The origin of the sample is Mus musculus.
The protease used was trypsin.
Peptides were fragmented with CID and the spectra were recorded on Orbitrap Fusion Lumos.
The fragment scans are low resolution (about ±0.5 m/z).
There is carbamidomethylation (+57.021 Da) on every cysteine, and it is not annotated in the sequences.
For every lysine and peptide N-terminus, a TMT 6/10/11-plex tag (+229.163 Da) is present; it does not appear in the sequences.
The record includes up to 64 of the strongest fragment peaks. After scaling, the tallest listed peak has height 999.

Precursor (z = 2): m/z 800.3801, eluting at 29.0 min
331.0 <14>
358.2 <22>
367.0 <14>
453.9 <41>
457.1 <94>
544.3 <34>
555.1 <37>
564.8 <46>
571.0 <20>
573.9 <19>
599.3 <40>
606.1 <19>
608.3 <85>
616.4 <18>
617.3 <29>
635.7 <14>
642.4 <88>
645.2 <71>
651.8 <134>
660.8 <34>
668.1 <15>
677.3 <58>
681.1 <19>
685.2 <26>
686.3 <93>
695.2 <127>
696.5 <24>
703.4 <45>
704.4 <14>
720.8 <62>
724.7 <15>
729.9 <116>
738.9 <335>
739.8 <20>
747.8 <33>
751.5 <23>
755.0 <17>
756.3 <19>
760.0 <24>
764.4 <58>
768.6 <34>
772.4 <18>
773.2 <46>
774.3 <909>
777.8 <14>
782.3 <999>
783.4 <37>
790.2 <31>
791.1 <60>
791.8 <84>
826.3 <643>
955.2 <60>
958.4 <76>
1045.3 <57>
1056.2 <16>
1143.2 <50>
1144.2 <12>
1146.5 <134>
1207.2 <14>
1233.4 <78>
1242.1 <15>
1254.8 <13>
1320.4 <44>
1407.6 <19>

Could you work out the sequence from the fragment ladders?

The precursor sits at m/z 800.3801 with charge 2+, so the neutral mass is 1598.746 Da.

y series, C-terminal residue first, counted from water plus a proton (19.018):
y(n) 367.0: +348.0 = an open gap
y(n) 453.9: +86.9 = S
y(n) 555.1: +101.2 = T
y(n) 826.3: +271.2 = tentatively D + R, order unknown
y(n) 955.2: +128.9 = E
y(n) 1143.2: +188.0 = tentatively G + M, or S + T, order unknown
From the last y ion to the intact peptide (MH+): 456.6 = tentatively A + R, or L/I + N, or Q + V, after taking off the terminal +229.16, order unknown

b ladder (N-terminus first), start = proton (1.007):
b1 358.2: +357.2 = Q with the terminal +229.16
b2 457.1: +98.9 = V
b3 544.3: +87.2 = S
b4 645.2: +100.9 = T
b5 774.3: +129.1 = E
b7 958.4: +184.1 = tentatively A + L/I, or P + S, order unknown
b8 1045.3: +86.9 = S
b9 1146.5: +101.2 = T
b10 1233.4: +86.9 = S
b11 1320.4: +87.0 = S
Between the last b ion and the whole peptide (MH+ - H2O): 261.3 = tentatively C(+57.02) + T, or F + N, or M(+15.99) + N, order unknown

Together the steps give QVSTE<184.1>STSS<261.3>, with each open stretch written as its mass.

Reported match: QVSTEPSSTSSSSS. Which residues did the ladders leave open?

The gap of 184.1 is PS, calculated 184.085.
The gap of 261.3 is SSS, calculated 261.096.
Whole peptide: calculated 1598.747 Da, measured 1598.746.

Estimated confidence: 99%
Fragment matches: 774.3 is b5, 826.3 is y9, 1146.5 is b9, 457.1 is b2, 1233.4 is b10, 958.4 is b7, 645.2 is b4, 955.2 is y10, 1045.3 is b8, 1143.2 is y12, 1320.4 is b11, 453.9 is y5, 555.1 is y6, 544.3 is b3, 617.3 is a4, 358.2 is b1, 756.3 is b5-H2O, 367.0 is y4, 1144.2 is y12 M+1